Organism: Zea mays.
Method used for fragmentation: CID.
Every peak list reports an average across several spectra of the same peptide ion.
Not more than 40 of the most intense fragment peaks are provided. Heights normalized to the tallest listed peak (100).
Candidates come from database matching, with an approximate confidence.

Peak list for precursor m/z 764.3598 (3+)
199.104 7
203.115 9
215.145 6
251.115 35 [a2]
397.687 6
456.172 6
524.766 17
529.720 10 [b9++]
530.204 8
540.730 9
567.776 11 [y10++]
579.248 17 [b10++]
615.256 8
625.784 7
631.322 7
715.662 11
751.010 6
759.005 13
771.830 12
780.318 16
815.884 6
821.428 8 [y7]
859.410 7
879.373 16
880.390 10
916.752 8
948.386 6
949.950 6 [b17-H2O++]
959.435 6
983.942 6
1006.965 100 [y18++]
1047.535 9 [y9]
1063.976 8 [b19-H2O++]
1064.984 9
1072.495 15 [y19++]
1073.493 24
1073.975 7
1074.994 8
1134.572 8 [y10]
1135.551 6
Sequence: FMN(+0.98)GDNQHLVSPEAIDFLDK
Confidence: weak
Could also be: FMNGDN(+0.98)QHLVSPEAIDFLDK (very weak); FMNGDNQ(+0.98)HLVSPEAIDFLDK (very weak)
Positional isomers that this scan does not fully resolve.